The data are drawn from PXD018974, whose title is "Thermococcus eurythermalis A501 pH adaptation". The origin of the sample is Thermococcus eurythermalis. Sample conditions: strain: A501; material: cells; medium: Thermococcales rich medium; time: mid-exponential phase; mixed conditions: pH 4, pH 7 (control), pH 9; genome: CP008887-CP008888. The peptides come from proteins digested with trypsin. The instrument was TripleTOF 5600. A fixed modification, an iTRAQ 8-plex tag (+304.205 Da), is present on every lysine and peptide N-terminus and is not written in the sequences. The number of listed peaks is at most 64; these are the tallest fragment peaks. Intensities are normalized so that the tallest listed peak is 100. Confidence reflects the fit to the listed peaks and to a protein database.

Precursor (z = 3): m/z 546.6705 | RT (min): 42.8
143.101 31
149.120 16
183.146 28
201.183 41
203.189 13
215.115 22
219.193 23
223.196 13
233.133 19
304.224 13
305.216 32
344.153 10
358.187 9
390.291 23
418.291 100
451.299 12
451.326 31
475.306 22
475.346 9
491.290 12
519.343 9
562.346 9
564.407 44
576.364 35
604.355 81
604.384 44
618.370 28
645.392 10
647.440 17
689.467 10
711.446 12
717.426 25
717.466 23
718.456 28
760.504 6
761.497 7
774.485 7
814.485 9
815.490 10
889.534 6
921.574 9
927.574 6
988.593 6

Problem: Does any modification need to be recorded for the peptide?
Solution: Yes, the following: oxidation on M7.

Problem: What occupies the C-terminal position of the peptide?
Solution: Lysine, K.

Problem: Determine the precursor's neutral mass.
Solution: (m/z − 1.00728) × 3 = 1636.990 Da.

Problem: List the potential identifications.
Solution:
#1 IGELPIM[Oxidation]LK | confident

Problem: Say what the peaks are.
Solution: 390.291 is a_1; 418.291 is b_1; 451.326 is y_1; 475.306 is b_2; 564.407 is y_2; 576.364 is a_3; 604.355 is b_3; 647.440 is y_3-CH4SO; 711.446 is y_3; 717.426 is b_4; 814.485 is b_5; 921.574 is y_5; 927.574 is b_6

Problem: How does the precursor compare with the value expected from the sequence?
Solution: The theoretical m/z is 546.6755, which gives an error of -9.2 ppm.